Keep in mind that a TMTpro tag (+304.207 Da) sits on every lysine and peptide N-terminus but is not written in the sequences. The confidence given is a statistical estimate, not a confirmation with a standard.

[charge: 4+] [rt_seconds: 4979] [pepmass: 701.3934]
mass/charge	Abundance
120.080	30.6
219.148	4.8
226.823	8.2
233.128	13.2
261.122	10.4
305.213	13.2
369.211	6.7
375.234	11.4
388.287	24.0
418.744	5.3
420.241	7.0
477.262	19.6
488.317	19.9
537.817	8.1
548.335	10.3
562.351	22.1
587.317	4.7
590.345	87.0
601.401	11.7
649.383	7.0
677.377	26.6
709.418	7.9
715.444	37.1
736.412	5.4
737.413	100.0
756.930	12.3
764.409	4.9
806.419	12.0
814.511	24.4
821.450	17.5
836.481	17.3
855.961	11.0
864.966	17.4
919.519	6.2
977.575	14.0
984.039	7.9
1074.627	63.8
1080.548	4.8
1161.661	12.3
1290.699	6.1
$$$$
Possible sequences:
1) DGIFVEDKESPYVNLIVTR, probability 99%
PTMs: only the fixed ones
Elemental formula: C115[13C]14H206N26[15N]4O38
Monoisotopic mass: 2801.5460 Da
Intensity explained: 93%
Backbone bonds with an ion: 16 of 18
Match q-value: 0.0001
Neutral mass: 2801.544 Da
Order taken from the database: V17-R19
Labelled peaks:
120.08  imm F
233.13  internal PY-CO
261.12  internal PY
305.21  intact tag
375.23  y3
420.24  b1
477.26  b2
488.32  y4
537.82  y9^2+
548.34  internal DK
562.35  a3
587.32  internal PYVNL
590.35  b3
601.40  y5
649.38  internal KES
677.38  internal EDK
709.42  a4
715.44  y6
737.41  b4
756.93  b8^2+
764.41  internal DKES
806.42  internal EDKE
814.51  y7
821.45  b9^2+
836.48  b5
855.96  b10-H2O^2+
864.97  b10^2+
919.52  y13^2+
977.58  y8
984.04  y14^2+
1074.63  y9
1080.55  b7
1161.66  y10
1290.70  y11

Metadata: Proteolysis was carried out with trypsin. MS used: Orbitrap Fusion Lumos.